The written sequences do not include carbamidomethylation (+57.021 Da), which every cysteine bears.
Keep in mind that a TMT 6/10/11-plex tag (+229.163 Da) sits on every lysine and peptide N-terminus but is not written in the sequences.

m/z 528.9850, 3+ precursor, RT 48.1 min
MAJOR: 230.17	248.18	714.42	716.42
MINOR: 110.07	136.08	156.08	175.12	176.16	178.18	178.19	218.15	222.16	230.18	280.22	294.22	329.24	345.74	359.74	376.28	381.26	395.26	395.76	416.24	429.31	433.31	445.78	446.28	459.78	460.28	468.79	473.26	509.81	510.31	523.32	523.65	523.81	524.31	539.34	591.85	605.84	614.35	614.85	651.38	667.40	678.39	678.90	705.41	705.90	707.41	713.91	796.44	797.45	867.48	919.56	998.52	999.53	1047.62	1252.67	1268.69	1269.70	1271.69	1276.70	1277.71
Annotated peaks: 136.08 (imm Y), 230.17 (whole tag), 294.22 (b1 2+), 359.74 (b2 2+), 376.28 (y1), 395.26 (b3 2+), 459.78 (b4 2+), 523.81 (b5 2+), 539.34 (y2), 667.40 (y3), 796.44 (y4), 867.48 (y5), 998.52 (y6)
What it could be:
1. KMAEQYK [0.90]
Formula: C63[13C]12H124N13[15N]3O18S
Monoisotopic mass: 1583.9314 Da
Error: +1.1 ppm
Intensity explained: 19%
Bonds covered: 6 of 6
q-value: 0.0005
Protein: Myosin-11 (MYH11, P35749)
Species: Homo sapiens
Stretches of unproven order: none

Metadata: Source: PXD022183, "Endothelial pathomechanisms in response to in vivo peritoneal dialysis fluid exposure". Sample from Homo sapiens. The sample was digested using trypsin. Instrument used: Q Exactive. Fragmentation used: HCD.